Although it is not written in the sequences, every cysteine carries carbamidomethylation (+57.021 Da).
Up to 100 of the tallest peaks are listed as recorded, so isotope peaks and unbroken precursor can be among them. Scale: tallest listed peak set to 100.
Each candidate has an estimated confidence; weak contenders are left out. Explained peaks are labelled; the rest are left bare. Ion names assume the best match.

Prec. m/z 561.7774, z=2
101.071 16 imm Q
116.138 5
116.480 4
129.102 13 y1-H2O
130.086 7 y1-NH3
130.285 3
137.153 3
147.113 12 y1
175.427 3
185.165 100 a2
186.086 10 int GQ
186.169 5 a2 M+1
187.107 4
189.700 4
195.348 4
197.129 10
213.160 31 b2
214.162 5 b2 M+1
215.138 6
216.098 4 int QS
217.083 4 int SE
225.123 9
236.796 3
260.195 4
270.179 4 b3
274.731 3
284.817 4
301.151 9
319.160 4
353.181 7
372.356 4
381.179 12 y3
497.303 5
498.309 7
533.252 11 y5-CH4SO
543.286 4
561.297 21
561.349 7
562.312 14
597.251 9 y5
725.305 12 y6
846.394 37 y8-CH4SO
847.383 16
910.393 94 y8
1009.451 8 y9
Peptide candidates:
* IVGQQSESM(+15.99)K, probability 99%
Mods: oxidation on M9
Molecular formula: C45H79N13O18S
Monoisotopic mass: 1121.5387 Da
Backbone bonds with an ion: 7 of 9
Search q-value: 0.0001
Protein match: Uncharacterized protein tnxba isoform X1 (tnxba, A0AC58HJB9)
Organism: Danio rerio
Order not shown by the fragments: S6-E7, S8-M9

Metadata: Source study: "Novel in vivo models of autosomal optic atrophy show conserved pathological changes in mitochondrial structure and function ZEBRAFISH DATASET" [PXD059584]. The sample was obtained from Danio rerio. Experimental condition: material: larval heads. Enzyme used for proteolysis: trypsin. Tandem mass spectra were obtained on Q Exactive. Note that fragments of known charge are reported as if singly charged.